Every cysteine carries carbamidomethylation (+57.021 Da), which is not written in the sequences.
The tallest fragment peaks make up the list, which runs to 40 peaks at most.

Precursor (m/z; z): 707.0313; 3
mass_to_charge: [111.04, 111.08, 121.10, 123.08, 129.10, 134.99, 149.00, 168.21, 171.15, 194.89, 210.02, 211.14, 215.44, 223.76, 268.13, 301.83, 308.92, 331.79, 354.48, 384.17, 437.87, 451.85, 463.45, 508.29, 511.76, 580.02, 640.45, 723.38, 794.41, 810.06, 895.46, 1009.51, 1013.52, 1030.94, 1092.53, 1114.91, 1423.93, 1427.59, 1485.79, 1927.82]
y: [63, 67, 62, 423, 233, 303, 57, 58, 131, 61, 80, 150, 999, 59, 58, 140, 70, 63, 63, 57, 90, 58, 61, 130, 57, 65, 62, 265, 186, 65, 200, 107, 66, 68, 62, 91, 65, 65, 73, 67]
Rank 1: VVKLNTDENPNTASQYGIR
Confidence: 90%
Modifications: none | Formula: C90H147N27O32 | Mass error: +0.7 ppm | Matched intensity: 21% | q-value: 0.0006 | Source protein: Thioredoxin (trxA, P52231) | Organism: Synechocystis sp. | Precursor neutral mass: 2118.072 Da | Order not fixed by the main ion series: V1-N9, S14-Q15, Y16-R19
Labelled peaks:
y4: 508.29
y6: 723.38
y7: 794.41
y8: 895.46
y9: 1009.51
b9: 1013.52
a2: 171.15

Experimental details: The sample derives from Synechocystis sp. PCC 6803. Sample conditions: strain: PCC 6803; material: cells; genotype: wild type with plasmid pVZ322S expressing Slr1079-3xFLAG; treatment: bait: Slr1079-3xFLAG; time: 24 h after rhamnose induction; medium: CD medium (high-density cultivation); extract: anti-FLAG co-immunoprecipitation eluate. Digestion protease: trypsin. Source instrument: Q Exactive HF. Fragments with a clear isotope pattern were recalculated as singly charged ions.